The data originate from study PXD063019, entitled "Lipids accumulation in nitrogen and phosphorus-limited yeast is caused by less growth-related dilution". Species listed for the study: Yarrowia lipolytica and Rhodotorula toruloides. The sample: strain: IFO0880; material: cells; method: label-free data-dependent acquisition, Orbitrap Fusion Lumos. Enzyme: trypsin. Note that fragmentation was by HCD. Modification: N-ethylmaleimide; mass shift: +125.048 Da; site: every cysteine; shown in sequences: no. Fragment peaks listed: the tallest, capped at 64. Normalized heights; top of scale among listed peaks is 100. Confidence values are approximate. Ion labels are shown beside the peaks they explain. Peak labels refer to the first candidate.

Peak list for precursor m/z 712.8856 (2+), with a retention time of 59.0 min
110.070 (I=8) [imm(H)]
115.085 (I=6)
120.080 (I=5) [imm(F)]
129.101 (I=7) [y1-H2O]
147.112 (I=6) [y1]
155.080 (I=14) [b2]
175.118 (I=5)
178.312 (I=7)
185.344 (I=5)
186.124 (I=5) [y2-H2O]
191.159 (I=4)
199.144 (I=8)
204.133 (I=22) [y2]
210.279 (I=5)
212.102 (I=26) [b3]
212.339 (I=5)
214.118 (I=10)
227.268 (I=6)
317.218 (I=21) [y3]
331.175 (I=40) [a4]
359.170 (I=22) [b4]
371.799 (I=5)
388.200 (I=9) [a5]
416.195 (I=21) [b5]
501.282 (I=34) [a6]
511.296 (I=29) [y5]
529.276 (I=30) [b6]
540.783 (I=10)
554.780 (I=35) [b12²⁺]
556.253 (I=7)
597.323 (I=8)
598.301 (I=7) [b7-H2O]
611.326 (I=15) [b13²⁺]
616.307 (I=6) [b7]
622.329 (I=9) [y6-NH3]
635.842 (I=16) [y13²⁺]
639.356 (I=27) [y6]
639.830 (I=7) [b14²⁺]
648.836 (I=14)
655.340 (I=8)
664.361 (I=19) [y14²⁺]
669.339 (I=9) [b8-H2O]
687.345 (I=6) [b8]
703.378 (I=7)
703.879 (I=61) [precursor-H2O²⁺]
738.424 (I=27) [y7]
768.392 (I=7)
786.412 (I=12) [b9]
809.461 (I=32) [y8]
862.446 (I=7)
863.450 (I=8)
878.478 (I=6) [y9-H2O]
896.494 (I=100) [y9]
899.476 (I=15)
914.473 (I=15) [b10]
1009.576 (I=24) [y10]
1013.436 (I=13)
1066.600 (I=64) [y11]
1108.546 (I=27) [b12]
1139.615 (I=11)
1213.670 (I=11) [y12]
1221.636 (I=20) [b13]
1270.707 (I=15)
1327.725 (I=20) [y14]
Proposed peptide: PGGFGLSAVQGHLGK, 0.99
Formula: C64H101N19O18
Calculated monoisotopic mass: 1423.7572 Da
Mass error: -0.4 ppm
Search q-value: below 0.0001
Specificity: one end was not made by the enzyme